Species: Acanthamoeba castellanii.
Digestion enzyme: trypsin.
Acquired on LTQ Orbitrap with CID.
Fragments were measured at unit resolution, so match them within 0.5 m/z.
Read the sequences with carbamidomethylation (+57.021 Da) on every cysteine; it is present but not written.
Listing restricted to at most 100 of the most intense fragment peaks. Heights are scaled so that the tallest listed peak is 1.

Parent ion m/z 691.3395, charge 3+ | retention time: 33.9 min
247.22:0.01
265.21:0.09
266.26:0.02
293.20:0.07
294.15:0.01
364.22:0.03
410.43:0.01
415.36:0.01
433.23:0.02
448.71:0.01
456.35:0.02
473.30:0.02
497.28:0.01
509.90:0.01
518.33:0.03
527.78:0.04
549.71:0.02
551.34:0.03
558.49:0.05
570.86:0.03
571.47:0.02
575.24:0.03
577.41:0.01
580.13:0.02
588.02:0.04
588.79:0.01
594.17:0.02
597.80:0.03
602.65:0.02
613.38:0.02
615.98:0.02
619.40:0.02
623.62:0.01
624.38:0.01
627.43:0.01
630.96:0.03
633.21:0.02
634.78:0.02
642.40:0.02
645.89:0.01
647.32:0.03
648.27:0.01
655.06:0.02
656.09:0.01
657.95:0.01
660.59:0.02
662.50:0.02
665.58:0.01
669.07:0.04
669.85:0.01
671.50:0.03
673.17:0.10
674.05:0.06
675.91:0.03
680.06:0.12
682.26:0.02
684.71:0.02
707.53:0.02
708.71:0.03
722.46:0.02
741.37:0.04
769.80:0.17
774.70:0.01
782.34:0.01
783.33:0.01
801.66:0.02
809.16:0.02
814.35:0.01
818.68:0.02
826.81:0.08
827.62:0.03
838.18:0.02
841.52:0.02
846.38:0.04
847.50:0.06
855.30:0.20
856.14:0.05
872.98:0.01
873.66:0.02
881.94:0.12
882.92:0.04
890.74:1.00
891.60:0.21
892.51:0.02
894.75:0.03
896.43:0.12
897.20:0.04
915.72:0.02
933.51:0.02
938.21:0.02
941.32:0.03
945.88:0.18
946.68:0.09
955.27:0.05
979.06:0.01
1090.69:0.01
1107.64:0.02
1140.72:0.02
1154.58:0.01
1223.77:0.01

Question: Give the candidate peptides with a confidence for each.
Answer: YEAGNGINISAAHTDSPNLK
Reliability: 99%

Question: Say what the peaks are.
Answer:
m/z 890.74: y18++
m/z 855.30: y17++
m/z 769.80: y15++
m/z 881.94: y18-H2O++ or y18-NH3++
m/z 673.17: y6+
m/z 265.21: a2+
m/z 826.81: y16++
m/z 293.20: b2+
m/z 558.49: y5+
m/z 364.22: b3+
m/z 570.86: y11++
m/z 575.24: b6-NH3+
m/z 456.35: y8++

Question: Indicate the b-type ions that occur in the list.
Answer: b2 and b3.

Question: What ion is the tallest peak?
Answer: The peak at m/z 890.74 is assigned to y18++, which represents the last 18 residues (AGNGINISAAHTDSPNLK), charge 2+.